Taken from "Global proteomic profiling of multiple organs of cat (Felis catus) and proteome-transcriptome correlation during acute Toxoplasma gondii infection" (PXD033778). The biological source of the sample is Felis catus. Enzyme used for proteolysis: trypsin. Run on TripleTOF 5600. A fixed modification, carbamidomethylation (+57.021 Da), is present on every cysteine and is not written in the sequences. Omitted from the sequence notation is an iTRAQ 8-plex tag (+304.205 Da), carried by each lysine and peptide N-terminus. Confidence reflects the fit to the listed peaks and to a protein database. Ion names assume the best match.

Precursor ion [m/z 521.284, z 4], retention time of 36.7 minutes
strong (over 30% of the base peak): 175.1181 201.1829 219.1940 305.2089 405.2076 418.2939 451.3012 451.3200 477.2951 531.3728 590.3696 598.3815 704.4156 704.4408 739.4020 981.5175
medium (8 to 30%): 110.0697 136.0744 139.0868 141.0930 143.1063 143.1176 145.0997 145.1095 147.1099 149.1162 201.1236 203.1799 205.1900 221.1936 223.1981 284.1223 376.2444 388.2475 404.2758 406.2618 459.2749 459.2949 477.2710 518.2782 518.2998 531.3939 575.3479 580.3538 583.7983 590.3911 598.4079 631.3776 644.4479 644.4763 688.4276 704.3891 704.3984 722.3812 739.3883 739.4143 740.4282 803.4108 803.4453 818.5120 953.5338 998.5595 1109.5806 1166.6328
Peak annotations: 136.0744 (Y immonium), 175.1181 (y1), 305.2089 (intact tag), 405.2076 (y3), 518.2998 (y4), 583.7983 (b7^2+), 631.3776 (y5), 722.3812 (b3-NH3), 739.4020 (b3), 803.4108 (y7), 953.5338 (a5), 981.5175 (b5), 1109.5806 (b6), 1166.6328 (b7)
Peptide candidates:
- RYDLEQGLGDLLTER: 0.99
Modified residues: only the fixed ones
Chemical formula: C83[13C]7H148N25[15N]O30
Calculated monoisotopic mass: 2081.1060 Da
Matched intensity: 22%
Bonds covered: 9 of 14
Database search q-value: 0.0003
Protein match: E3 ubiquitin protein ligase (RNF20, A0ABI7WNN5)
Observed mass: 2081.107 Da
Residues whose order the peaks leave open: R1-D3, L4-E5, G9-D10, T13-E14